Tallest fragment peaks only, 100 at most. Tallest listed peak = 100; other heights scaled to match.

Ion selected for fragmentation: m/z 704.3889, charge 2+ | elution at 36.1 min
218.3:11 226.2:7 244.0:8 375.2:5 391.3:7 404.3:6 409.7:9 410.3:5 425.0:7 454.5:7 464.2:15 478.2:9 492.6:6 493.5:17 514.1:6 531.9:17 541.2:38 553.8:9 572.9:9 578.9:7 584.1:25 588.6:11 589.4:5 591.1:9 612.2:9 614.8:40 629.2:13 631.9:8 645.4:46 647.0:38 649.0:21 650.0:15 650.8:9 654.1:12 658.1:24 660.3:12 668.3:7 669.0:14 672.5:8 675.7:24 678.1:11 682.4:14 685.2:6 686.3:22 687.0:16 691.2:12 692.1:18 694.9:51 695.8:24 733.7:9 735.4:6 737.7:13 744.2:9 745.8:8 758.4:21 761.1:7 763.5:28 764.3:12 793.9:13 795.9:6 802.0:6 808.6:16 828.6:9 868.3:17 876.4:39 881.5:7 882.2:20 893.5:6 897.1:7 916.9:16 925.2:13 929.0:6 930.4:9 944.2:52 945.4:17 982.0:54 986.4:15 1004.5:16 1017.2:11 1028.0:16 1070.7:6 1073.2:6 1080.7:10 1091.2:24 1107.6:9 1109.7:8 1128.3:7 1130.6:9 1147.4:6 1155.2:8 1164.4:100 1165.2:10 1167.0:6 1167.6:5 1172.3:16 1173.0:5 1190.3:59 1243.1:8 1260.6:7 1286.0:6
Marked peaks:
* 244.0 = b2
* 404.3 = y4
* 514.1 = y5-H2O
* 531.9 = y5
* 645.4 = y6
* 647.0 = y11^2+
* 694.9 = parent-H2O^2+
* 758.4 = y7
* 876.4 = b7
* 944.2 = y8
* 945.4 = y8 13C
* 986.4 = b8-H2O
* 1073.2 = b9-H2O
* 1091.2 = b9
* 1107.6 = y9
* 1147.4 = y10-NH3
* 1164.4 = y10
* 1172.3 = b10-H2O
* 1190.3 = b10
Proposed peptides:
  DKGYWIIQSVKA (prob. 0.99)
Elemental formula: C66H102N16O18 | Share of listed intensity explained: 35% | Bonds covered: 10 of 11 | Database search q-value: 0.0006 | Source protein: 16S rRNA m(2)G 1207 methyltransferase (C8U37_1114, A0A2T5IJC3) | Location: 191-202 | Order not shown by the fragments: K11-A12

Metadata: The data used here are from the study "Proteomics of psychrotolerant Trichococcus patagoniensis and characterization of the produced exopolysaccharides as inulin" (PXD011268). The sample comes from Trichococcus patagoniensis. Sample details: strain: DSM 18806T; material: cells; treatment: growth at 30 °C; extract: French press lysate, in-gel tryptic digest; fraction: gel slice c. The peptides result from digestion with trypsin. Data were collected with CID fragmentation on LTQ Orbitrap. Fragment masses are of low resolution, good to about 0.5 m/z.